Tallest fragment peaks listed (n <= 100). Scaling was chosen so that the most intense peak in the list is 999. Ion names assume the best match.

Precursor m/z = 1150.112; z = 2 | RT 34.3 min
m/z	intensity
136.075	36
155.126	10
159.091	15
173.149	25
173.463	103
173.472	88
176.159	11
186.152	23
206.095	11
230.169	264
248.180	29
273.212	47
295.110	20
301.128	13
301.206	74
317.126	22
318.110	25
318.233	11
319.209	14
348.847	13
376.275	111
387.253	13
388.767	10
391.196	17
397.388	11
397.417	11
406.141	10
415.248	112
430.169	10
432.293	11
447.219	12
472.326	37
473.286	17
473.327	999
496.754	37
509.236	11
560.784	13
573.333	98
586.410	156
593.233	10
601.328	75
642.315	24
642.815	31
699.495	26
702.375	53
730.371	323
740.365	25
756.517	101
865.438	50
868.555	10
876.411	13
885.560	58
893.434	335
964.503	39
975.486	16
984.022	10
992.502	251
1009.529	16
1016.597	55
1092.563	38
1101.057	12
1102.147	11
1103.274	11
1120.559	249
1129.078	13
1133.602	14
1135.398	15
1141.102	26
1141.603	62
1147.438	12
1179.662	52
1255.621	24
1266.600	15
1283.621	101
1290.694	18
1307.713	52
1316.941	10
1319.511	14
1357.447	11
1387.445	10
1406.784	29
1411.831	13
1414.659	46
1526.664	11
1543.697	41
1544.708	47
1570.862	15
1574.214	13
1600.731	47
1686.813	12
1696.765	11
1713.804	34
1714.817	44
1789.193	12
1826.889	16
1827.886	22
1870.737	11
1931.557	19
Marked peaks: y1+ +K[+229.1629] (376.28); y2+ +P (473.33); y3+ +L (586.41); y4+ +L (699.50); y5+ +G (756.52); y6+ +E (885.56); y7+ +M (1016.60); y8+ +Y (1179.66); y9+ +Q (1307.71); y10+ +V (1406.78); b1+ +[+229.1629]-A (301.21); b2+ +N (415.25); b3+ +W (601.33); b4+ +E (730.37); b5+ +Y (893.43); b6+ +V (992.50); b7+ +Q (1120.56); b8+ +Y (1283.62); b9+ +M (1414.66); b10+ +E (1543.70); b11+ +G (1600.73); b12+ +L (1713.80); b13+ +L (1826.89); y9-NH3+ (1290.69); b5-NH3+ (876.41); b8-NH3+ (1266.60); b10-NH3+ (1526.66); a1+ (273.21); a2+ (387.25); a3+ (573.33); a4+ (702.38); a5+ (865.44); a6+ (964.50); a7+ (1092.56); a8+ (1255.62); precursor-H2O++ (1141.10); precursor-NH3++ (1141.60); int(YM) (295.11); int(NW) (301.13); int(MEG) (318.11); int(YVQ) (391.20); int(NWE) (430.17); int(NWEY) (593.23); imm. Y (136.08); imm. W (159.09); intact tag (230.17); b10+ M+1 (1544.71); b12+ M+1 (1714.82); b13+ M+1 (1827.89)
Proposed sequence: [+229.1629]-ANWEYVQYMEGLLPK[+229.1629] 0.99
Chemical formula: C102[13C]8H165N21[15N]2O28S; Calculated mass: 2298.2124 Da; Explained intensity: 83%; Bond coverage: 14 of 14; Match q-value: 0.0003; Protein: Dl-glycerol-3-phosphatase-like protein (CTHT_0059930, G0SEW4); Protein's organism: Chaetomium thermophilum; Precursor neutral mass: 2298.209 Da; Stretches of unproven order: none

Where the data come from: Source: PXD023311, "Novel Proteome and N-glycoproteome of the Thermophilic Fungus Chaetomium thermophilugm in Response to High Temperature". Taxonomy: Thermochaetoides thermophila. The sample: strain: CGMCC 3.17990; material: mycelium; medium: CCM medium; time: 3 days growth; temperature: 30, 50 and 55 °C mixed in one TMT set; fraction: 13. Digestion of the proteins employed trypsin. Which instrument and fragmentation? Q Exactive Plus and HCD.